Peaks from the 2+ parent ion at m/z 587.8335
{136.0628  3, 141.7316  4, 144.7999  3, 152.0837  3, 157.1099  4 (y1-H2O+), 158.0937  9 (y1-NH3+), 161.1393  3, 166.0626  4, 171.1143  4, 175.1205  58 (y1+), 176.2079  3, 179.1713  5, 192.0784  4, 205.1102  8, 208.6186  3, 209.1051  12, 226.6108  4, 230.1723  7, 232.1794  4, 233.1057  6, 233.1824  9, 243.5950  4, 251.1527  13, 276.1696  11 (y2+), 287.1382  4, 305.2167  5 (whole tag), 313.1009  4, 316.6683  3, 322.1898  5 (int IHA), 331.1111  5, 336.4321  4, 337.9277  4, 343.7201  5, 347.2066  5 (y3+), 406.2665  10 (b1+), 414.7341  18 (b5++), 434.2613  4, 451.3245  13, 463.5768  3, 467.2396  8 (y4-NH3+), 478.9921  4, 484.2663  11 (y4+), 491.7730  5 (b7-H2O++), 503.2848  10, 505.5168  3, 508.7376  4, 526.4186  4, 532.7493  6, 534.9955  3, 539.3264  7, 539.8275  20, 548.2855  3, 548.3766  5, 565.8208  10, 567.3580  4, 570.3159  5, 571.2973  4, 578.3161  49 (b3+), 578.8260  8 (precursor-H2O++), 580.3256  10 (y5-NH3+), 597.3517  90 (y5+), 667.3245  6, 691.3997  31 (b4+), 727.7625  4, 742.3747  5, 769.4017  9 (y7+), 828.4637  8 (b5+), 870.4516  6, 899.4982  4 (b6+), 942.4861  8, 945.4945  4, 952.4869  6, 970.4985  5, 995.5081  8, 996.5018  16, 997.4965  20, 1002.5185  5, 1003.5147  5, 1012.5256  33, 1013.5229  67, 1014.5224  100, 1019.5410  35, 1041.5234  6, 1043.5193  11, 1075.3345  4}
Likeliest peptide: (+304.21)-TGDIHATR - very high, 99%
Monoisotopic mass: 1173.6427 Da
Species: Mus musculus
Stretches of unproven order: G2-D3

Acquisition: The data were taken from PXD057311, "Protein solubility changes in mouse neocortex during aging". Derived from Mus musculus. The study examines how protein solubility changes in mouse neocortex during aging, profiling the insoluble proteome (insolubilome) as a readout of proteostasis. Neocortex tissue fractions from mice of different ages were labelled with 18-plex TMT, pooled and fractionated, so every run contains all conditions. Sample details: run type: fraction series; material: neocortex; fraction: basic pH fraction 42. enzyme=trypsin. The fragmentation method was HCD, and the measurements were made on Orbitrap Exploris 480.